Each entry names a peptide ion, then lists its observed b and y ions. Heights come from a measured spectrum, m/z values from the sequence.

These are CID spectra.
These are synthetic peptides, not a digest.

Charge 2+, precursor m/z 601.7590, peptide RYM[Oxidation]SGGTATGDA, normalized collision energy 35
(205.082,3) = y2+
(262.103,9) = y3+
(363.151,21) = y4+
(434.188,9) = y5+
(467.207,13) = b3+
(471.211,15) = b9++
(535.236,4) = y6+
(554.239,9) = b4+
(557.235,100) = b11++
(592.257,58) = y7+
(611.261,2) = b5+
(649.279,1) = y8+
(736.311,6) = y9+
(769.330,7) = b7+
(840.367,43) = b8+
(941.415,38) = b9+
(998.436,16) = b10+

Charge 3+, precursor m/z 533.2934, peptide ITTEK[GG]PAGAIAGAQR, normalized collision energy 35
(152.092,1) = y2++
(175.119,4) = y1+
(187.611,6) = y3++
(215.139,9) = b2+
(216.122,2) = y4++
(251.640,3) = y5++
(303.178,5) = y2+
(308.182,10) = y6++
(316.187,2) = b3+
(343.701,4) = y7++
(344.187,3) = b5++
(372.212,6) = y8++
(374.215,12) = y3+
(392.714,3) = b6++
(407.730,2) = y9++
(428.232,14) = b7++
(431.236,100) = y4+
(445.229,7) = b4+
(456.257,20) = y10++
(456.743,8) = b8++
(492.261,19) = b9++
(502.273,90) = y5+
(548.803,17) = b10++
(577.325,8) = y11++
(584.322,66) = b11++
(612.833,9) = b12++
(615.357,18) = y6+
(641.847,7) = y12++
(648.351,9) = b13++
(686.394,24) = y7+
(687.367,27) = b5+
(692.371,66) = y13++
(712.381,6) = b14++
(742.894,15) = y14++
(743.416,10) = y8+
(784.420,2) = b6+
(814.453,1) = y9+
(855.457,2) = b7+
(983.516,8) = b9+
(1096.600,1) = b10+

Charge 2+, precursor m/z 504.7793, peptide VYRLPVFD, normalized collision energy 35
(263.139,4) = b2+
(281.113,53) = y2+
(364.726,4) = b6++
(373.713,2) = y6++
(380.182,3) = y3+
(419.240,14) = b3+
(438.261,100) = b7++
(455.245,4) = y7++
(477.234,32) = y4+
(532.324,17) = b4+
(590.318,8) = y5+
(629.377,5) = b5+
(728.445,100) = b6+
(746.420,13) = y6+
(875.514,16) = b7+
(909.483,3) = y7+

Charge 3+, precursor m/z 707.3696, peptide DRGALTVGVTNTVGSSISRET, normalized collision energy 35
(249.108,4) = y2+
(257.143,1) = b5++
(357.201,1) = b7++
(385.711,1) = b8++
(405.209,11) = y3+
(435.246,2) = b9++
(468.243,2) = y9++
(485.769,3) = b10++
(492.241,14) = y4+
(513.278,4) = b5+
(518.767,7) = y10++
(542.791,4) = b11++
(575.789,5) = y11++
(593.315,31) = b12++
(605.325,9) = y5+
(614.326,4) = b6+
(626.312,5) = y12++
(642.849,18) = b13++
(671.360,18) = b14++
(675.847,9) = y13++
(692.357,15) = y6+
(713.394,3) = b7+
(714.876,4) = b15++
(758.392,8) = b16++
(770.416,11) = b8+
(779.389,6) = y7+
(814.934,17) = b17++
(836.411,24) = y8+
(858.450,22) = b18++
(869.484,7) = b9+
(896.476,10) = y18++
(935.479,6) = y9+
(936.500,100) = b19++
(970.532,4) = b10+
(1001.022,36) = b20++
(1003.037,2) = y20++
(1036.527,1) = y10+
(1084.575,3) = b11+
(1150.570,1) = y11+
(1185.622,2) = b12+

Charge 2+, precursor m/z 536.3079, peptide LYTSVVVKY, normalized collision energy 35
(182.081,24) = y1+
(277.155,32) = b2+
(310.176,35) = y2+
(378.202,11) = b3+
(398.234,3) = y7++
(409.245,15) = y3+
(445.771,20) = b8++
(465.234,2) = b4+
(479.766,2) = y8++
(508.313,32) = y4+
(564.303,13) = b5+
(607.381,9) = y5+
(663.371,15) = b6+
(694.413,17) = y6+
(762.440,44) = b7+
(795.461,100) = y7+
(890.535,51) = b8+
(958.524,4) = y8+

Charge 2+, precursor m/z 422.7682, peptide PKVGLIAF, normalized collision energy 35
(166.086,84) = y1+
(226.155,23) = b2+
(237.123,67) = y2+
(304.710,2) = b6++
(325.223,8) = b3+
(340.229,16) = b7++
(350.207,10) = y3+
(382.245,3) = b4+
(463.292,2) = y4+
(495.329,23) = b5+
(520.313,1) = y5+
(608.413,100) = b6+
(619.381,24) = y6+
(679.450,92) = b7+
(747.476,10) = y7+

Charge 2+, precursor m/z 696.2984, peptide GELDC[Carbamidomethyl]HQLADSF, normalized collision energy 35
(253.118,27) = y2+
(300.155,3) = b3+
(356.640,1) = b6++
(368.145,9) = y3+
(409.196,1) = y7++
(415.182,2) = b4+
(420.669,14) = b7++
(439.182,12) = y4+
(477.211,6) = b8++
(512.729,7) = b9++
(546.724,4) = y9++
(552.266,5) = y5+
(570.243,28) = b10++
(575.213,4) = b5+
(603.266,17) = y10++
(613.759,100) = b11++
(667.788,18) = y11++
(680.325,6) = y6+
(712.272,4) = b6+
(817.384,3) = y7+
(840.331,9) = b7+
(953.415,58) = b8+
(977.415,8) = y8+
(1024.452,64) = b9+
(1092.442,14) = y9+
(1139.479,54) = b10+
(1205.526,3) = y10+
(1226.511,6) = b11+

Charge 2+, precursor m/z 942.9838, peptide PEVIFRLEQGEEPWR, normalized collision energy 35
(326.171,5) = b3+
(439.255,2) = b4+
(458.251,42) = y3+
(586.324,1) = b5+
(587.294,25) = y4+
(650.326,2) = y10++
(714.362,2) = b12++
(716.336,2) = y5+
(723.860,4) = y11++
(742.425,8) = b6+
(773.358,10) = y6+
(780.402,2) = y12++
(829.936,100) = y13++
(855.509,5) = b7+
(894.457,2) = y14++
(901.416,23) = y7+
(984.551,25) = b8+
(1030.459,9) = y8+
(1112.610,8) = b9+
(1143.543,17) = y9+
(1169.631,3) = b10+
(1298.674,38) = b11+
(1299.644,28) = y10+
(1427.717,47) = b12+
(1710.849,6) = b14+

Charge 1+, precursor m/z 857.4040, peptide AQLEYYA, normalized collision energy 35
(416.182,2) = y3+
(442.230,7) = b4+
(545.224,3) = y4+
(605.293,39) = b5+
(658.308,7) = y5+
(768.356,100) = b6+
(786.367,2) = y6+

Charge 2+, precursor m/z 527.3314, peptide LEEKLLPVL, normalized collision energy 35
(231.170,3) = y2+
(243.134,15) = b2+
(328.223,71) = y3+
(372.177,2) = b3+
(412.250,30) = b7++
(441.307,12) = y4+
(461.784,99) = b8++
(470.789,7) = y8++
(500.271,3) = b4+
(613.356,9) = b5+
(682.486,4) = y6+
(726.440,100) = b6+
(811.529,34) = y7+
(823.492,4) = b7+
(922.561,34) = b8+
(940.571,2) = y8+

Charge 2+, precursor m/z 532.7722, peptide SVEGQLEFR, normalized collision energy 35
(175.119,6) = y1+
(187.108,5) = b2+
(316.150,2) = b3+
(322.187,6) = y2+
(373.172,1) = b4+
(375.201,5) = y6++
(439.722,10) = y7++
(451.230,6) = y3+
(489.256,2) = y8++
(501.230,14) = b5+
(564.314,100) = y4+
(614.314,2) = b6+
(692.373,2) = y5+
(743.357,8) = b7+
(749.394,9) = y6+
(878.437,14) = y7+
(890.425,2) = b8+